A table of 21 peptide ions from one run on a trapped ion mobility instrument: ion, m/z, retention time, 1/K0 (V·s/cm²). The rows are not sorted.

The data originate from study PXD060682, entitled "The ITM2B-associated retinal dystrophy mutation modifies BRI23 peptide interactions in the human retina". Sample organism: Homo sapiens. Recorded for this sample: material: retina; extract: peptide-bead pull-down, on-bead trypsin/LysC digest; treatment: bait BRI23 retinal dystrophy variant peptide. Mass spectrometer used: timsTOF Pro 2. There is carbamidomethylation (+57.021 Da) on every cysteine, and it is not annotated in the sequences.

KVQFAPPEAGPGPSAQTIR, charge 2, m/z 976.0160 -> 1/K0 1.154, RT 21.7 min
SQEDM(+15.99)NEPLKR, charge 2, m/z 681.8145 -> 1/K0 0.953, RT 9.3 min
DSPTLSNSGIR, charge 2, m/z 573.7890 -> 1/K0 0.888, RT 13.9 min
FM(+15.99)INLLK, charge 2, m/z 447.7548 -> 1/K0 0.816, RT 36.0 min
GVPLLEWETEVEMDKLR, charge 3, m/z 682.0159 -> 1/K0 0.932, RT 41.5 min
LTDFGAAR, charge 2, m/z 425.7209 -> 1/K0 0.769, RT 13.1 min
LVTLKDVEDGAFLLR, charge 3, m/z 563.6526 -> 1/K0 0.851, RT 40.7 min
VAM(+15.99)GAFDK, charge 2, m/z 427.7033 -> 1/K0 0.751, RT 15.3 min
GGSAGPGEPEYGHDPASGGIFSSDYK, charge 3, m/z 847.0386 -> 1/K0 0.943, RT 24.6 min
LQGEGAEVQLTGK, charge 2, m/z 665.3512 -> 1/K0 0.968, RT 15.7 min
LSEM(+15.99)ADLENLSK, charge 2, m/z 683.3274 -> 1/K0 0.967, RT 29.3 min
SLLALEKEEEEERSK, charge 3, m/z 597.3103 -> 1/K0 0.859, RT 19.8 min
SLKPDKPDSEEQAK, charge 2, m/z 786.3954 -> 1/K0 0.994, RT 5.7 min
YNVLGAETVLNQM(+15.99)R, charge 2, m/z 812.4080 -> 1/K0 1.113, RT 36.0 min
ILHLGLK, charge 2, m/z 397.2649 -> 1/K0 0.775, RT 20.2 min
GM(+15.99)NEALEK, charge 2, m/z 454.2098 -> 1/K0 0.783, RT 5.9 min
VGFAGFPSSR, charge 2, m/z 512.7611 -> 1/K0 0.835, RT 25.2 min
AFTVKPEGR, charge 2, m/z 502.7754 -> 1/K0 0.854, RT 10.4 min
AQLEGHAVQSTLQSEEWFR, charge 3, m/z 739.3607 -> 1/K0 1.000, RT 31.7 min
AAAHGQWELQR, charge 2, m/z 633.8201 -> 1/K0 0.943, RT 13.7 min
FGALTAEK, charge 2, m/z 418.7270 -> 1/K0 0.774, RT 13.5 min